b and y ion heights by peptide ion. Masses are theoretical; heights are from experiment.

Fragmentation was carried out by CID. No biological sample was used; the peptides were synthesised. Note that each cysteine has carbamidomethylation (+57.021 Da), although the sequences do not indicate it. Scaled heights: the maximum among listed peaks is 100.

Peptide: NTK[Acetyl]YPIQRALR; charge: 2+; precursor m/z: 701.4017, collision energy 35
1227.684 / 100 (b10+) | 386.203 / 86 (b3+) | 853.537 / 58 (y7+) | 593.856 / 33 (y9++) | 644.380 / 26 (y10++) | 508.804 / 23 (y8++)
359.240 / 20 (y3+) | 549.267 / 19 (b4+) | 427.272 / 18 (y7++) | 1016.600 / 16 (y8+) | 1043.563 / 16 (b8+) | 323.663 / 15 (b5++)
1114.600 / 13 (b9+) | 643.400 / 8 (y5+) | 515.341 / 6 (y4+) | 557.804 / 6 (b9++) | 288.203 / 4 (y2+) | 614.346 / 4 (b10++)
646.320 / 4 (b5+) | 216.098 / 3 (b2+) | 759.404 / 3 (b6+) | 1186.705 / 3 (y9+) | 322.204 / 2 (y5++) | 522.285 / 2 (b8++)
756.484 / 2 (y6+) | 887.462 / 2 (b7+) | 378.746 / 1 (y6++)

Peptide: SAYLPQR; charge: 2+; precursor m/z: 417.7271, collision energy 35
400.230 / 100 (y3+) | 676.378 / 78 (y5+) | 322.140 / 40 (b3+) | 338.692 / 40 (y5++) | 435.224 / 40 (b4+) | 513.314 / 35 (y4+)
159.076 / 20 (b2+) | 175.119 / 2 (y1+) | 660.335 / 2 (b6+)

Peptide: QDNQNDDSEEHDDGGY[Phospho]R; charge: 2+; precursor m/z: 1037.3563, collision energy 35
1028.347 / 100 (y8+) | 915.814 / 16 (y15++) | 532.192 / 10 (y4+) | 1244.422 / 9 (y10+) | 1359.448 / 6 (y11+) | 647.219 / 5 (y5+)
762.245 / 2 (y6+) | 899.304 / 2 (y7+) | 973.327 / 2 (y16++) | 794.763 / 1 (y13++) | 1157.390 / 1 (y9+)

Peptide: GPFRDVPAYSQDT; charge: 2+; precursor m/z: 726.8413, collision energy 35
672.346 / 100 (b6+) | 781.336 / 80 (y7+) | 1003.500 / 68 (b9+) | 667.312 / 37 (b12++) | 840.436 / 21 (b8+) | 450.183 / 13 (y4+)
609.799 / 11 (b11++) | 1090.532 / 11 (b10+) | 613.246 / 10 (y5+) | 502.253 / 5 (b9++) | 1218.590 / 5 (b11+) | 573.278 / 4 (b5+)
769.399 / 4 (b7+) | 363.151 / 3 (y3+) | 880.405 / 3 (y8+) | 545.769 / 2 (b10++) | 698.331 / 2 (y12++) | 458.251 / 1 (b4+)
649.804 / 1 (y11++) | 684.284 / 1 (y6+)

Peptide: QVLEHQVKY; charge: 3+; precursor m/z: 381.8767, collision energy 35
458.748 / 100 (y7++) | 481.775 / 88 (b8++) | 402.206 / 37 (y6++) | 182.081 / 24 (y1+) | 409.245 / 24 (y3+) | 337.685 / 21 (y5++)
537.303 / 16 (y4+) | 228.134 / 6 (b2+) | 304.164 / 6 (b5++) | 269.155 / 5 (y4++) | 310.176 / 5 (y2+) | 508.282 / 4 (y8++)
368.193 / 2 (b6++) | 607.320 / 2 (b5+) | 674.362 / 2 (y5+) | 735.378 / 1 (b6+)

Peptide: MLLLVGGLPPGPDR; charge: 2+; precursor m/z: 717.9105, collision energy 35
638.326 / 100 (y6+) | 797.495 / 77 (b8+) | 865.453 / 23 (y9+) | 570.368 / 11 (b5+) | 808.431 / 8 (y8+) | 964.521 / 8 (y10+)
684.411 / 6 (b7+) | 627.390 / 5 (b6+) | 358.216 / 3 (b3+) | 471.300 / 3 (b4+) | 541.273 / 3 (y5+) | 751.410 / 3 (y7+)
595.848 / 2 (y12++) | 894.548 / 2 (b9+) | 1077.605 / 2 (y11+) | 444.220 / 1 (y4+)

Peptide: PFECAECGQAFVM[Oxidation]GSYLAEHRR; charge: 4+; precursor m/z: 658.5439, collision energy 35
741.370 / 100 (y12++) | 776.888 / 84 (y13++) | 668.359 / 35 (y5+) | 618.301 / 25 (y10++) | 633.298 / 24 (y16+++) | 734.281 / 24 (b6+)
494.582 / 19 (y12+++) | 869.428 / 19 (y15++) | 518.261 / 16 (y13+++) | 605.239 / 13 (b5+) | 894.312 / 12 (b7+) | 840.917 / 11 (y14++)
534.202 / 10 (b4+) | 544.783 / 10 (y9++) | 1150.429 / 10 (b10+) | 949.443 / 9 (y16++) | 579.955 / 8 (y15+++) | 445.559 / 7 (y11+++)
560.947 / 7 (y14+++) | 1079.392 / 7 (b9+) | 374.171 / 4 (b3+) | 597.322 / 4 (y4+) | 951.333 / 4 (b8+) | 753.335 / 3 (y19+++)
391.225 / 2 (y6++) | 468.279 / 2 (y3+) | 516.273 / 2 (y8++) | 676.312 / 2 (y17+++) | 699.991 / 2 (y18+++) | 781.443 / 2 (y6+)
796.349 / 2 (y20+++) | 845.372 / 2 (y21+++) | 334.683 / 1 (y5++) | 412.536 / 1 (y10+++) | 944.506 / 1 (y7+) | 1297.498 / 1 (b11+)

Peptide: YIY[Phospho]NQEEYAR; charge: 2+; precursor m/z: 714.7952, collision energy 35
1152.436 / 100 (y8+) | 909.406 / 33 (y7+) | 520.184 / 25 (b3+) | 667.305 / 24 (y5+) | 409.219 / 19 (y3+) | 538.262 / 19 (y4+)
633.264 / 12 (y9++) | 762.286 / 11 (b5+) | 795.363 / 11 (y6+) | 277.155 / 10 (b2+) | 634.227 / 8 (b4+) | 1020.371 / 8 (b7+)
891.328 / 7 (b6+) | 246.156 / 5 (y2+) | 1183.434 / 4 (b8+) | 1254.471 / 4 (b9+) | 576.721 / 3 (y8++) | 1265.520 / 1 (y9+)

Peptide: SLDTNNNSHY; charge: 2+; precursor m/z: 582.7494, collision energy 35
964.375 / 100 (y8+) | 482.691 / 43 (y8++) | 849.349 / 36 (y7+) | 748.301 / 33 (y6+) | 634.258 / 22 (y5+) | 201.123 / 21 (b2+)
316.150 / 17 (b3+) | 520.215 / 17 (y4+) | 417.198 / 15 (b4+) | 406.172 / 11 (y3+) | 492.212 / 10 (b9++) | 531.241 / 7 (b5+)
539.233 / 5 (y9++) | 645.284 / 5 (b6+) | 319.140 / 4 (y2+) | 759.327 / 3 (b7+) | 317.633 / 2 (y5++) | 374.654 / 2 (y6++)
425.178 / 2 (y7++) | 983.418 / 2 (b9+) | 182.081 / 1 (y1+)

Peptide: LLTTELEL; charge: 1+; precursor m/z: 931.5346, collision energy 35
800.440 / 100 (b7+) | 671.397 / 35 (b6+) | 558.313 / 16 (b5+) | 705.367 / 13 (y6+) | 818.451 / 10 (y7+) | 604.319 / 4 (y5+)
503.271 / 2 (y4+) | 328.223 / 1 (b3+) | 374.229 / 1 (y3+) | 429.271 / 1 (b4+)

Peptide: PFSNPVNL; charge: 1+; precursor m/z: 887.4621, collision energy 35
756.367 / 100 (b7+) | 442.266 / 90 (y4+) | 446.203 / 77 (b4+) | 642.325 / 56 (b6+) | 556.309 / 22 (y5+) | 643.341 / 16 (y6+)
543.256 / 15 (b5+) | 332.160 / 5 (b3+) | 790.409 / 4 (y7+) | 345.213 / 1 (y3+)